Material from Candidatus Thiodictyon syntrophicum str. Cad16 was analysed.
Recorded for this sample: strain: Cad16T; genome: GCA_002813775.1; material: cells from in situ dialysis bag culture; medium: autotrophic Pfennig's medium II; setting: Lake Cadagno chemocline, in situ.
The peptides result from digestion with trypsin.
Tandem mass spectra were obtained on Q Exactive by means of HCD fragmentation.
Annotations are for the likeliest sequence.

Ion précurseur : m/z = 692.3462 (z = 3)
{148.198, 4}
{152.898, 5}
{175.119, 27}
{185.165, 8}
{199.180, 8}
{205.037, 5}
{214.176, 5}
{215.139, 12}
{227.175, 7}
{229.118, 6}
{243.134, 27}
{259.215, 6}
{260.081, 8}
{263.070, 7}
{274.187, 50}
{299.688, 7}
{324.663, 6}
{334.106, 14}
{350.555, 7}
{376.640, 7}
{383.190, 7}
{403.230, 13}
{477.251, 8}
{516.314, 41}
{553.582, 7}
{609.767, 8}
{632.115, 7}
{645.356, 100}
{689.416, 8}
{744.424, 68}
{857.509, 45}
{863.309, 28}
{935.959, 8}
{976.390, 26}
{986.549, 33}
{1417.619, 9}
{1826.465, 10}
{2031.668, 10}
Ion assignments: 175.119 = y1 | 274.187 = y2 | 403.230 = y3 | 516.314 = y4 | 645.356 = y5 | 744.424 = y6 | 857.509 = y7 | 986.549 = y8 | 334.106 = b3 | 863.309 = b8 | 976.390 = b9 | 199.180 = LL-28 internal | 215.139 = EL-28 internal | 227.175 = LL internal | 229.118 = VE internal | 243.134 = EL internal | 263.070 = DM(ox) internal
Candidate sequences:
1. ADM(ox)VDDAELLELVELEVR: 0.99
Modified residues: oxidation on M3
Backbone bonds with an ion: 11 of 17
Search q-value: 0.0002
Taxon: Candidatus Thiodictyon
Precursor neutral mass: 2074.017 Da
Stretches of unproven order: A1-M3, V4-E8